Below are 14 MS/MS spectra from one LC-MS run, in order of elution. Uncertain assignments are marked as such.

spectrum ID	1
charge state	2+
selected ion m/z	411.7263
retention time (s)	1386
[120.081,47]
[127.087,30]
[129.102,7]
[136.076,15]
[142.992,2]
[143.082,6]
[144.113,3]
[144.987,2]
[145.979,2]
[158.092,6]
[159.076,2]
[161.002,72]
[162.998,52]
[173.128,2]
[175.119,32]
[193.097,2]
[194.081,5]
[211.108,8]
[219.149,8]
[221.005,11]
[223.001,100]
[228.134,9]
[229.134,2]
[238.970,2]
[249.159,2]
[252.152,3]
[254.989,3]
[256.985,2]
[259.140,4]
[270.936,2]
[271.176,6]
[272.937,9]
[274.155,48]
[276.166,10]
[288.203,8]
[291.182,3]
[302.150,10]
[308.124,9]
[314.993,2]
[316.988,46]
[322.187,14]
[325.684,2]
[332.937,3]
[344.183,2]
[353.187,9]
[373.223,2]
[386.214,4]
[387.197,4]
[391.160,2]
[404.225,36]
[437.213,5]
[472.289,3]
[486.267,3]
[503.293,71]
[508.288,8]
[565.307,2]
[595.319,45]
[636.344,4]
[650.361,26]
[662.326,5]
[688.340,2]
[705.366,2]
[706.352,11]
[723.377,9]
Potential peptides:
1. VQSGYIR (confidence 90%)
Modifications: none; Share of listed intensity explained: 19%; From protein: Eukaryotic polypeptide chain release factor 3 (PTSG_07771, F2UGA4); Measured neutral mass: 821.438 Da
Fragment assignments: 595.319: y5, 175.119: y1, 136.076: imm Y, 706.352: y6-NH3, 723.377: y6, 353.187: y6-H2O++, 228.134: b2, 288.203: y2, 211.108: b2-NH3, 508.288: y4, 158.092: y1-NH3, 271.176: y2-NH3, 705.366: y6-H2O

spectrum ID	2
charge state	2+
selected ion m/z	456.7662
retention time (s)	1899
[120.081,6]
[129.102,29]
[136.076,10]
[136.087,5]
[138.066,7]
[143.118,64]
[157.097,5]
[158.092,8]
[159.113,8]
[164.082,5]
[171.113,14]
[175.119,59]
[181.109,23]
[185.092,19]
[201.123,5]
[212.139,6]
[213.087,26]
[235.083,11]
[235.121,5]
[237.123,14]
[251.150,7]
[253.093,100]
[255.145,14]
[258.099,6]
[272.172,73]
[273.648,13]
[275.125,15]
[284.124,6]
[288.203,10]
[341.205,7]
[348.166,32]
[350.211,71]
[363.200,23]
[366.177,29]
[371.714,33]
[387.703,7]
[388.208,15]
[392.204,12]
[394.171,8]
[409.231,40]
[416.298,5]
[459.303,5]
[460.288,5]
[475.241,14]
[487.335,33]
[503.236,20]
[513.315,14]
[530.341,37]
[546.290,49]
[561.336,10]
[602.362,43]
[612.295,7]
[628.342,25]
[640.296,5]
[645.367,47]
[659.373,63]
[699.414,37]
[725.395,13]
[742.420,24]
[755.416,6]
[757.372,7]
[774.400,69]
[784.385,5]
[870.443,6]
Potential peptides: unknown
Measured neutral mass: 911.518 Da

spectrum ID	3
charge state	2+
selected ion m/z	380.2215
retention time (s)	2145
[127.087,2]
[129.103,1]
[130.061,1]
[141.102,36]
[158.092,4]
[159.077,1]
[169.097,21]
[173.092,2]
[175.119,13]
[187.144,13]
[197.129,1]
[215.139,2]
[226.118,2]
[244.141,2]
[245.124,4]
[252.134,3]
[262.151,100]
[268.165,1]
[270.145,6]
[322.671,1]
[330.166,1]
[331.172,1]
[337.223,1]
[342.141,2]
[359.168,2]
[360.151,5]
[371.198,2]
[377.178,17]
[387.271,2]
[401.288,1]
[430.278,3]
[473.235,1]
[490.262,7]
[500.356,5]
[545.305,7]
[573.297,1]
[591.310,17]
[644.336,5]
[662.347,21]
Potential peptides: not identified
Measured neutral mass: 758.428 Da

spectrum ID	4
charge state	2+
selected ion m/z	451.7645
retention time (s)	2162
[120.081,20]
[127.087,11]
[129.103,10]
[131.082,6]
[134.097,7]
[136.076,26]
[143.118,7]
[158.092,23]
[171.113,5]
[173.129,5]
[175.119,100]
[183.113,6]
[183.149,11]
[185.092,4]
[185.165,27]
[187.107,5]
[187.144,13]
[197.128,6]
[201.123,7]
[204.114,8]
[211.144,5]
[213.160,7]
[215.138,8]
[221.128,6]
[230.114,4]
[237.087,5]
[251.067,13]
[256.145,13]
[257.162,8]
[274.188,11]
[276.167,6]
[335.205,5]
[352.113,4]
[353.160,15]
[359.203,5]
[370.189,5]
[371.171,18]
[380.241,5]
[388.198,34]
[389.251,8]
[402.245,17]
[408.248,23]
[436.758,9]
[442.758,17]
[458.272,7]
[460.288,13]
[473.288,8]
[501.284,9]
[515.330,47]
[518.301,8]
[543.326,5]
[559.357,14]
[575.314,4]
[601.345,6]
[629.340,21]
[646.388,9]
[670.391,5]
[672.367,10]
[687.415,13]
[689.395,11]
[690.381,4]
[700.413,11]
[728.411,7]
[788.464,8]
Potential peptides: unknown
Measured neutral mass: 901.514 Da

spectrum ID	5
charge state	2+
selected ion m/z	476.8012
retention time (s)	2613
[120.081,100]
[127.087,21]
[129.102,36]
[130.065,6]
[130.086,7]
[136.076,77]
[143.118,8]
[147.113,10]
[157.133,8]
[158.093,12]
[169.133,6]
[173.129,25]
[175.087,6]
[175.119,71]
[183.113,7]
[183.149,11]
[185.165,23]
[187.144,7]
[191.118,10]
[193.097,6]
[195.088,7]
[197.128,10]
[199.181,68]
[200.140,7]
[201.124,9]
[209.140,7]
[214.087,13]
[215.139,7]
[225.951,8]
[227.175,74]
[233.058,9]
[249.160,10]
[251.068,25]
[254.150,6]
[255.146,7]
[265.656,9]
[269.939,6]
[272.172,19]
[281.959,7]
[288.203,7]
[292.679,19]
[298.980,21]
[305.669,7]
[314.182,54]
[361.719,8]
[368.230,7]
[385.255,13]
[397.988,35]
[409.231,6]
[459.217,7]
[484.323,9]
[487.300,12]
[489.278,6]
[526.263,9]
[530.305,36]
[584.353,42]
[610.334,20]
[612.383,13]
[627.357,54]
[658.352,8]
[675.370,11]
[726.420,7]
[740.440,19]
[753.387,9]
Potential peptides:
1. VLQQVPLR (confidence 90%)
Modifications: none; Share of listed intensity explained: 14%; From protein: Armadillo-type fold (PTSG_11960, F2U438); Measured neutral mass: 951.588 Da
Fragment assignments: 175.119: y1, 185.165: a2, 740.440: y6, 612.383: y5, 385.255: y3, 158.093: y1-NH3, 484.323: y4, 368.230: y3-NH3, 288.203: y2

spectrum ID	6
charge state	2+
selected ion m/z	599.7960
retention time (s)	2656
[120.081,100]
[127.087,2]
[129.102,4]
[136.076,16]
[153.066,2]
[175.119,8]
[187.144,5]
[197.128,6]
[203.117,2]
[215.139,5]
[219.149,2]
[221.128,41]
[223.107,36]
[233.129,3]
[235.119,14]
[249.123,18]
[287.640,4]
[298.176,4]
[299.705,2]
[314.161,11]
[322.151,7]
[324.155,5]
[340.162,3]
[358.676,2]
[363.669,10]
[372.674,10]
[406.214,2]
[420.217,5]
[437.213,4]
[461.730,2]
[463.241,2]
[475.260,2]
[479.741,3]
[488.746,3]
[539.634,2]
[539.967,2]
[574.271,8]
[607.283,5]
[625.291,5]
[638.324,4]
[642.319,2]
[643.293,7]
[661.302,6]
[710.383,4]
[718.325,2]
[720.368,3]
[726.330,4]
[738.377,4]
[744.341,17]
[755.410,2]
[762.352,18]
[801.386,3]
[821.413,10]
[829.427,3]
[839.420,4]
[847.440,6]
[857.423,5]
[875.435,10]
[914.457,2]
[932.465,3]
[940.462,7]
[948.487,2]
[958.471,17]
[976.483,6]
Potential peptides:
1. HPPGGQSTITFG (confidence 95%)
Modifications: none; Share of listed intensity explained: 72%; From protein: cystathionine gamma-lyase (PTSG_08968, F2ULU1); Measured neutral mass: 1197.577 Da
Fragment assignments: 120.081: imm F, 221.128: int. TF-CO, 223.107: y2, 249.123: int. TF, 762.352: b8, 958.471: b10-H2O, 744.341: b8-H2O, 235.119: b2, 314.161: b3-H2O, 372.674: b8-H2O++, 875.435: b9, 574.271: b6, 643.293: b7-H2O, 322.151: b7-H2O++, 661.302: b7, 197.128: int. TI-H2O, 976.483: b10, 847.440: a9, 857.423: b9-H2O, 187.144: int. TI-CO, 324.155: y3, 215.139: int. TI, 287.640: b6++, 437.213: int. PPGGQ, 479.741: b10-H2O++, 340.162: int. PGGQ, 488.746: b10++, 948.487: a10

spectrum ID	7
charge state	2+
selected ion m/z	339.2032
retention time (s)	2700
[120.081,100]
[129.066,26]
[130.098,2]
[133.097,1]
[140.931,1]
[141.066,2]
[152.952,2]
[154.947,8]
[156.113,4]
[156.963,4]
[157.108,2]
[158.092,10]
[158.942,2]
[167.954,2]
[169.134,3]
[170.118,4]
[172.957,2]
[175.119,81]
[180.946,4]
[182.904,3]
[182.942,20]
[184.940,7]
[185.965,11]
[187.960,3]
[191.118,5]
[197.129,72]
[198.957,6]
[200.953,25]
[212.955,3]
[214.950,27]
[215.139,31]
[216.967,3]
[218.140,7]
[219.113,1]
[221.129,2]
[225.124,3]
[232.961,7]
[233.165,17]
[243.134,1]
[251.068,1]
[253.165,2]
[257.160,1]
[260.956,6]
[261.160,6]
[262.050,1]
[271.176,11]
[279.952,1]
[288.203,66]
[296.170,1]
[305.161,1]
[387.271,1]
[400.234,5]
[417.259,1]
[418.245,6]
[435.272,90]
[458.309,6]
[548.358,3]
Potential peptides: none found
Measured neutral mass: 676.392 Da

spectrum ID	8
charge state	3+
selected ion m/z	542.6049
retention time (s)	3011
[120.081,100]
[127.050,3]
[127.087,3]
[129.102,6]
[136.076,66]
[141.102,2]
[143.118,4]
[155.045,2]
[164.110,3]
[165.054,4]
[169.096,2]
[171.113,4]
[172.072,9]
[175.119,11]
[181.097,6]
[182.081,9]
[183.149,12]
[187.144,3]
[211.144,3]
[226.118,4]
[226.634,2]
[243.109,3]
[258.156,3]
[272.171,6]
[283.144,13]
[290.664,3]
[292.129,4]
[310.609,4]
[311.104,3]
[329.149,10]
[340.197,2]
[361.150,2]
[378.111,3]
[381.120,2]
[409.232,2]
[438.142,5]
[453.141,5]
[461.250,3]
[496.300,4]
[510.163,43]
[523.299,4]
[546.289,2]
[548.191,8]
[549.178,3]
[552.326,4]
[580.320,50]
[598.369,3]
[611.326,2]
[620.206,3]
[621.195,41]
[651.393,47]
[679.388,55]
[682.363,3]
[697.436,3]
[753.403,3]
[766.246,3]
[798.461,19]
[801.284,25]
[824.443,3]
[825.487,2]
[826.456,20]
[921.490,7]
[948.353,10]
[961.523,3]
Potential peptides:
1. GNAYGIEPAAADLAHR (confidence 90%)
Modifications: none; Share of listed intensity explained: 16%; From protein: K Homology domain-containing protein (PTSG_02310, F2U1U3); Measured neutral mass: 1624.793 Da
Fragment assignments: 136.076: imm Y, 175.119: y1, 172.072: b2, 921.490: y9, 496.300: y4, 682.363: y6, 753.403: y7, 243.109: b3, 461.250: y9++, 824.443: y8, 155.045: b2-NH3, 611.326: y5

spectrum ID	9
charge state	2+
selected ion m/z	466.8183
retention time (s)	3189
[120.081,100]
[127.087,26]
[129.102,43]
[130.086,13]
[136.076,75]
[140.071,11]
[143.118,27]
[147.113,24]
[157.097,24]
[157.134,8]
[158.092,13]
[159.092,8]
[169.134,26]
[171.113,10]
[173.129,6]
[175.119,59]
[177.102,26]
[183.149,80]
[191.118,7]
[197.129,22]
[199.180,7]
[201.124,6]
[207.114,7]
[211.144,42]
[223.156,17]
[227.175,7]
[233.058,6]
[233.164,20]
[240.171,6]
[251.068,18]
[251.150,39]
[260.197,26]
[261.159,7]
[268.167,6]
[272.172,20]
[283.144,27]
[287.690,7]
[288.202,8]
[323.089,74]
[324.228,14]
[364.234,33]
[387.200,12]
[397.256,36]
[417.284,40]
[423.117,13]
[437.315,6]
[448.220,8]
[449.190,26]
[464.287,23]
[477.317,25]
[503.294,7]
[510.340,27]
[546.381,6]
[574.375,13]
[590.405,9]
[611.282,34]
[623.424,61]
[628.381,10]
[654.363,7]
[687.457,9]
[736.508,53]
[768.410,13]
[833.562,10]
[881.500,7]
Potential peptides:
1. VPLIIHLK (confidence 98%)
Modifications: none; Share of listed intensity explained: 33%; From protein: Dynamin GTPase (PTSG_03662, F2U685); Measured neutral mass: 931.622 Da
Fragment assignments: 623.424: y5, 736.508: y6, 129.102: y1-H2O, 417.284: y7++, 397.256: y3, 364.234: int. IIH, 510.340: y4, 169.134: a2, 260.197: y2, 477.317: int. LIIH, 147.113: y1, 197.129: b2, 324.228: int. PLI, 130.086: y1-NH3, 574.375: int. PLIIH, 833.562: y7, 687.457: int. PLIIHL, 437.315: int. PLII

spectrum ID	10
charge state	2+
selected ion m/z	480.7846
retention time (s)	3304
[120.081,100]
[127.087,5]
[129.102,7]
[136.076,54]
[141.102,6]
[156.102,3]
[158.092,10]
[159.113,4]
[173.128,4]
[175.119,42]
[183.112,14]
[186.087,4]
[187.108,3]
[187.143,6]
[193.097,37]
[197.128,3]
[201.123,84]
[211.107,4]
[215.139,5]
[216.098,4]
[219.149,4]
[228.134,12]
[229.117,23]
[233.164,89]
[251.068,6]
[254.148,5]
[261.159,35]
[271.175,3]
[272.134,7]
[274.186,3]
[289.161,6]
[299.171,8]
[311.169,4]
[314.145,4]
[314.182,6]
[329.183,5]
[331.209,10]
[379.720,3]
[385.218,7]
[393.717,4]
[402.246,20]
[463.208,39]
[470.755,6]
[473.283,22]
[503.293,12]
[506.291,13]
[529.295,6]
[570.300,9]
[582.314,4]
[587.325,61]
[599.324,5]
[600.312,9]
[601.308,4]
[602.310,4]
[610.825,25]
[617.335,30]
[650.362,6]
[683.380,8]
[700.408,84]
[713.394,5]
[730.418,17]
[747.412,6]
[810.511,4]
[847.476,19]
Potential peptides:
1. LFLNAAGVR (confidence 99%)
Modifications: none; Share of listed intensity explained: 52%; From protein: UDP-N-acetylglucosamine diphosphorylase (PTSG_03338, F2U4W1); Measured neutral mass: 959.555 Da
Fragment assignments: 120.081: imm F, 233.164: a2, 700.408: y7, 587.325: y6, 175.119: y1, 261.159: b2, 473.283: y5, 402.246: y4, 847.476: y8, 228.134: int. LN, 331.209: y3, 158.092: y1-NH3, 570.300: y6-NH3, 299.171: int. LNA, 683.380: y7-NH3, 385.218: y4-NH3, 314.182: y3-NH3, 186.087: int. NA, 314.145: int. NAAG, 274.186: y2

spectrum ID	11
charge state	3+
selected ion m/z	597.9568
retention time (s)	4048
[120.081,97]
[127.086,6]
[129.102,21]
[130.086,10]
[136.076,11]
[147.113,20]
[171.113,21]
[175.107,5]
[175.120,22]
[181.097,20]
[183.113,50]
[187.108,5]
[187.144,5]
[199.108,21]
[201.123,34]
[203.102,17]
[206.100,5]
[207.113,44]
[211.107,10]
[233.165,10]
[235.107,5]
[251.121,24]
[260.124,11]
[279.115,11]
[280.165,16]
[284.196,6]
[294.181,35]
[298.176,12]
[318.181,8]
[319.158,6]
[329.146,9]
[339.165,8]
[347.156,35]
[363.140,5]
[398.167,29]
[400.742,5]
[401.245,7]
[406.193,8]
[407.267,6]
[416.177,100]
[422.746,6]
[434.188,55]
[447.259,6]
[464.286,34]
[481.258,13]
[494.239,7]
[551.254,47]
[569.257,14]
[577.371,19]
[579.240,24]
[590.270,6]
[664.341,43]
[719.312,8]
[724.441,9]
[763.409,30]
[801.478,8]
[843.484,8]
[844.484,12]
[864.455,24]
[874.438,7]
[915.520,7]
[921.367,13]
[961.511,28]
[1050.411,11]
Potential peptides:
1. EVQNHESDEFLGLFK (confidence 90%)
Modifications: none; Share of listed intensity explained: 30%; Measured neutral mass: 1790.849 Da
Fragment assignments: 120.081: imm F, 294.181: y2, 464.286: y4, 201.123: a2, 129.102: y1-H2O, 147.113: y1, 577.371: y5, 921.367: b8-H2O, 1050.411: b9-H2O, 211.107: b2-H2O, 130.086: y1-NH3, 724.441: y6, 318.181: int. FLG, 719.312: b6-H2O, 339.165: b3-H2O, 407.267: y3, 284.196: int. LGL, 447.259: y4-NH3, 590.270: b5-H2O
Probably mixed in: SFPTVIGGFDR (2+, m/z 598.31): 175.120: y1, 235.107: b2, 494.239: y4, 551.254: y5, 664.341: y6, 763.409: y7, 864.455: y8, 961.511: y9

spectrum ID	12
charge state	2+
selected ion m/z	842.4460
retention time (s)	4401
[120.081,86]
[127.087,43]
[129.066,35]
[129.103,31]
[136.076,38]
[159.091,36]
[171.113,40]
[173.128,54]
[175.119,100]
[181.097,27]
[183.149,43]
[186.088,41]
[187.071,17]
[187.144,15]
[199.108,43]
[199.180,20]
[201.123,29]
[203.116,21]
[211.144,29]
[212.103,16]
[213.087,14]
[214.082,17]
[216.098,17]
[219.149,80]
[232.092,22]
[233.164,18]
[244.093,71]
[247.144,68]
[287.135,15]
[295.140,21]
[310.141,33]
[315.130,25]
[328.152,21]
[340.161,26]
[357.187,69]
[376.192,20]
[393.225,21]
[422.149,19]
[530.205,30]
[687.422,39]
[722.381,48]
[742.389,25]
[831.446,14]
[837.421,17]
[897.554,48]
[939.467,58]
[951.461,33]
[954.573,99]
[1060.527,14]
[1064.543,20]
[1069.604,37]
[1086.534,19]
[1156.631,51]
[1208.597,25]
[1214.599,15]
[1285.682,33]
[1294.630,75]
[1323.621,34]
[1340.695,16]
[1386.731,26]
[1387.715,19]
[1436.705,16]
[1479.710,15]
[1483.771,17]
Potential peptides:
1. SIPTESDGPLGALSLAR (confidence 98%)
Modifications: none; Share of listed intensity explained: 29%; From protein: D-glutamate cyclase-like C-terminal domain-containing protein (PTSG_03849, F2U5K1); Measured neutral mass: 1682.877 Da
Fragment assignments: 175.119: y1, 954.573: y10, 173.128: a2, 1156.631: y12, 897.554: y9, 687.422: y7, 1069.604: y11, 1285.682: y13, 310.141: int. PTE-H2O, 530.205: int. PTESD, 201.123: b2, 1386.731: y14, 742.389: y15++, 328.152: int. PTE, 1483.771: y15
Probably mixed in: GADALEDFLIHQQFPASSIHGDR (3+, m/z 842.08): 129.066: b2, 244.093: b3, 315.130: b4, 939.467: y9, 1086.534: y10, 1214.599: y11, 1479.710: y13

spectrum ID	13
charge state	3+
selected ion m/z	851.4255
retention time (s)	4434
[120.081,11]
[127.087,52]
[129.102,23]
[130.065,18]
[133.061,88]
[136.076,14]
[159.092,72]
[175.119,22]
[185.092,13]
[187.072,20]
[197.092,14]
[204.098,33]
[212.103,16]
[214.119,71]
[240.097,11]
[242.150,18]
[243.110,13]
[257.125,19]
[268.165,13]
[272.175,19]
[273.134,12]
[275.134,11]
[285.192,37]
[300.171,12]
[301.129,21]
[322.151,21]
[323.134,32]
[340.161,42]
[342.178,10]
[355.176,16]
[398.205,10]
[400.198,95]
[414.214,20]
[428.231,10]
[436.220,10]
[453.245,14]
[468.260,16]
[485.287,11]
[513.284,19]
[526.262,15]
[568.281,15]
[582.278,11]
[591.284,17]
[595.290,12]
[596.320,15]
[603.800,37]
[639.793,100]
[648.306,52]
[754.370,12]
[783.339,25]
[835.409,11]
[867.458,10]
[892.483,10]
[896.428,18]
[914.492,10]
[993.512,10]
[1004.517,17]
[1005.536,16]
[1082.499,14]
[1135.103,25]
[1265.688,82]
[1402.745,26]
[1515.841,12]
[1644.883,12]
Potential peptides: no peptide assigned
Measured neutral mass: 2551.255 Da

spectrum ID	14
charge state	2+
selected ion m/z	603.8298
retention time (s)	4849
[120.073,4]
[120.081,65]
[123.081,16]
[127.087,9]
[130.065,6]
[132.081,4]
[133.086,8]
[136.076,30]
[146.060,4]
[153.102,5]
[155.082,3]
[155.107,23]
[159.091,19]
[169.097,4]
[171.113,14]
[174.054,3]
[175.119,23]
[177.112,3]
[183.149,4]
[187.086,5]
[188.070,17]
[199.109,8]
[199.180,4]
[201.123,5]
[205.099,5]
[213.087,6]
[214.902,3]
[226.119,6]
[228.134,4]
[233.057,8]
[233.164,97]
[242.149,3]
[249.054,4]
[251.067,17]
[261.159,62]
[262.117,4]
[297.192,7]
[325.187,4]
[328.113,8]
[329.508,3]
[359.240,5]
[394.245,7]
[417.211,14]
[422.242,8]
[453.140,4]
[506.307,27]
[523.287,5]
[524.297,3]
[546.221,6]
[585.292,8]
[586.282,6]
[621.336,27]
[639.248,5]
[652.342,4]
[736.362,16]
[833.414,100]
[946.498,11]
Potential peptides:
1. FLIPDDFALR (confidence 98%)
Modifications: none; Share of listed intensity explained: 60%; From protein: PDZ domain-containing protein (PTSG_09316, F2UMA2); Measured neutral mass: 1205.645 Da
Fragment assignments: 833.414: y7, 233.164: a2, 120.081: imm F, 261.159: b2, 621.336: y5, 506.307: y4, 175.119: y1, 736.362: y6, 417.211: y7++, 946.498: y8, 328.113: int. PDD, 546.221: int. PDDFA, 213.087: int. PD, 359.240: y3

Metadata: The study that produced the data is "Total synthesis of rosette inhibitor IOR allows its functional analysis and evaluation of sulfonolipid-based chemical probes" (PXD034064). Cleaved with trypsin.